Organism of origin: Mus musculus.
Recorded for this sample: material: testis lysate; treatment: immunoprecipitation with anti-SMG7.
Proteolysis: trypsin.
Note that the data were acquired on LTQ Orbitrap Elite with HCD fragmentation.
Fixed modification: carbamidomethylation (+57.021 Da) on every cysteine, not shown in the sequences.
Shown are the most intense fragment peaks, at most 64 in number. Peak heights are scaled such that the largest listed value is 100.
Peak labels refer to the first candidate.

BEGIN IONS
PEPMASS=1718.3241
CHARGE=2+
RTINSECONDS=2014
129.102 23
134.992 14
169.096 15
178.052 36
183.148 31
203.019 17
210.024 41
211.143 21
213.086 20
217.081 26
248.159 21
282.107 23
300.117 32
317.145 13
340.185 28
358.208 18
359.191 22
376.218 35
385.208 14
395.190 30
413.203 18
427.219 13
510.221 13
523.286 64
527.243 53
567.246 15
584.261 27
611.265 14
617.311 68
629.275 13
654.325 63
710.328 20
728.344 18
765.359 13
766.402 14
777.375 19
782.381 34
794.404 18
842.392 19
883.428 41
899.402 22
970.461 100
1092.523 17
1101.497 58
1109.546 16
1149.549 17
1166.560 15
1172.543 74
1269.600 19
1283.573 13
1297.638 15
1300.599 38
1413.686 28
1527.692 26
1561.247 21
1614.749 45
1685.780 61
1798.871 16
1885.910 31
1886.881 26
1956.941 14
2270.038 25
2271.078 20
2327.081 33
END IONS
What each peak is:
248.159	y2
376.218	y3
523.286	y4
654.325	y5
782.381	y6
883.428	y7
970.461	y8
1101.497	y9
1172.543	y10
1300.599	y11
1413.686	y12
1614.749	y14
1685.780	y15
1798.871	y16
1885.910	y17
1956.941	y18
2270.038	y21
2327.081	y22
1297.638	y25^2+
217.081	b2
413.203	b4
728.344	b7
842.392	b8
899.402	b9
1109.546	b11
1166.560	b12
129.102	y1-H2O
358.208	y3-H2O
359.191	y3-NH3
765.359	y6-NH3
1283.573	y11-NH3
395.190	b4-H2O
510.221	b5-H2O
710.328	b7-H2O
1092.523	b11-NH3
1149.549	b12-NH3
385.208	a4
183.148	int(PL-CO)
211.143	int(PL)
213.086	int(PD)
282.107	int(PDS-H2O)
300.117	int(PDS)
317.145	int(STQ)
527.243	int(PDSLN)
584.261	int(PDSLNG)
Candidate peptides: {"SEVPDSLNGPLGPSEASIASNLQAMSTQMFQTK": "95%"}
Modifications: none
Elemental formula: C145H235N39O53S2
Calculated monoisotopic mass: 3434.6334 Da
Precursor mass error: +0.1 ppm
Cleavages seen: 23 of 32
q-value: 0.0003
Protein: Nonsense-mediated mRNA decay factor SMG5 (Smg5, Q6ZPY2)